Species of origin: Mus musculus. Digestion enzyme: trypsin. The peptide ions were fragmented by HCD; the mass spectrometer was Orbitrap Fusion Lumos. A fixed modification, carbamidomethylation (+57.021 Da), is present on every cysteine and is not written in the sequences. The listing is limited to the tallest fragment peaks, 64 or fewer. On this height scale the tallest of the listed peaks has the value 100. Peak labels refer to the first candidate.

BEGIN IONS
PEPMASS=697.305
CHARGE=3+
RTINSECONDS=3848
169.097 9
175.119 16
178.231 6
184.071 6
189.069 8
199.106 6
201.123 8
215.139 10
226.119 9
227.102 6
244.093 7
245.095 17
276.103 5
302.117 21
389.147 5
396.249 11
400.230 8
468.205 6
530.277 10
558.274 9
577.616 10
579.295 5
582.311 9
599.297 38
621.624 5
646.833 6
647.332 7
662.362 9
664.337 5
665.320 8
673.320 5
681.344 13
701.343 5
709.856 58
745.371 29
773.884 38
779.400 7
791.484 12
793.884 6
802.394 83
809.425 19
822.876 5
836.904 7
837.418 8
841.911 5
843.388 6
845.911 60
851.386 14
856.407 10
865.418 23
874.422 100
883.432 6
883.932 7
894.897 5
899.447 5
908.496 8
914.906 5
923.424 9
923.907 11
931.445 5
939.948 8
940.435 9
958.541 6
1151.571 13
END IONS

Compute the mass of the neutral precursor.
Mass (neutral) 2088.893 Da, computed as (m/z − 1.00728) × 3.

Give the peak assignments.
m/z 175.12: y1
m/z 791.48: y6
m/z 396.25: y6^2+
m/z 582.31: y9^2+
m/z 646.83: y10^2+
m/z 822.88: y14^2+
m/z 851.39: y15^2+
m/z 894.90: y16^2+
m/z 923.42: y17^2+
m/z 245.10: b2
m/z 302.12: b3
m/z 389.15: b4
m/z 681.34: y11-H3PO4^2+
m/z 709.86: y12-H3PO4^2+
m/z 745.37: y13-H3PO4^2+
m/z 773.88: y14-H3PO4^2+
m/z 802.39: y15-H3PO4^2+
m/z 845.91: y16-H3PO4^2+
m/z 874.42: y17-H3PO4^2+
m/z 914.91: y17-NH3^2+
m/z 939.95: y18-H3PO4^2+
m/z 189.07: int MG
m/z 201.12: int TV
m/z 276.10: int MGS
m/z 647.33: y10^2+ 13C

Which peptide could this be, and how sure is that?
[Acetyl]-AMGSGGAGS[Phospho]EQEDTVLFRR
Probability: 99%

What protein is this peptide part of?
Survival motor neuron protein (Smn1, P97801), residues 2 to 20.

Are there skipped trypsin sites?
1, located after R18.

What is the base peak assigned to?
m/z 874.422 represents y17-H3PO4^2+, namely the last 17 residues (GSGGAGSEQEDTVLFRR), charge 2+ after loss of phosphoric acid.